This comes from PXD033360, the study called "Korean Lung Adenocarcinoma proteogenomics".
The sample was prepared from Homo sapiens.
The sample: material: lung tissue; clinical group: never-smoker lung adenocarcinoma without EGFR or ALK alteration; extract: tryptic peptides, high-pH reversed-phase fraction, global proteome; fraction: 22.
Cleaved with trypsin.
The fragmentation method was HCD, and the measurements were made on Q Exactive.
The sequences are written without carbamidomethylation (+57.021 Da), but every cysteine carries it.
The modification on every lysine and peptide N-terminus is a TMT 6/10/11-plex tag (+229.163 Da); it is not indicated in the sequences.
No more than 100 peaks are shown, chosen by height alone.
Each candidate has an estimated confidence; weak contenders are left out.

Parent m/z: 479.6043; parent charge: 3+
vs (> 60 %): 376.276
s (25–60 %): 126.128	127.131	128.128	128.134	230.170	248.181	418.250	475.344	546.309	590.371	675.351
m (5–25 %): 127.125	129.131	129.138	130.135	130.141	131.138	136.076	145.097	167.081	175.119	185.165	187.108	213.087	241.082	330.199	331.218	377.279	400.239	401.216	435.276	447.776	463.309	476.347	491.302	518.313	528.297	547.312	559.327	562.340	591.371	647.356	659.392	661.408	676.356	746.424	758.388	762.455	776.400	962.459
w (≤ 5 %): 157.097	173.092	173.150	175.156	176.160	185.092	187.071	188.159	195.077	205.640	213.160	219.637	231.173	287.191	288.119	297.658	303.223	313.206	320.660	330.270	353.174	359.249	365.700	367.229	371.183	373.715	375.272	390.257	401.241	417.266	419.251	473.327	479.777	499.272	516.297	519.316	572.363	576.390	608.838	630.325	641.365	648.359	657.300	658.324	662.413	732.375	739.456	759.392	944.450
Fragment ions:
y1 376.276
y2 475.344
y3 590.371
y4 661.408
y5 762.455
b1 331.218
b2 418.250
b3 546.309
b4 675.351
b5 776.400
b7 962.459
y1-NH3 359.249
y3-H2O 572.363
b2-H2O 400.239
b3-H2O 528.297
b4-NH3 658.324
b5-H2O 758.388
b7-H2O 944.450
a1 303.223
a2 390.257
a3 518.313
a4 647.356
int. TA-CO 145.097
int. TA 173.092
int. AD 187.071
int. TAD 288.119
tag ion 230.170
reporter 126.128
reporter 127.125
reporter 127.131
reporter 128.128
reporter 128.134
reporter 129.131
reporter 129.138
reporter 130.135
reporter 130.141
reporter 131.138
tag ion M+1 231.173
y1 M+1 377.279
b2-H2O M+1 401.241
b2 M+1 419.251
y2 M+1 476.347
a3 M+1 519.316
b3 M+1 547.312
y3 M+1 591.371
a4 M+1 648.359
y4 M+1 662.413
b4 M+1 676.356
b5-H2O M+1 759.392
What it could be:
1. TSQETADVK	99%
Precursor error: -0.9 ppm
Matched intensity: 75%
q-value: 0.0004
Order not shown by the fragments: none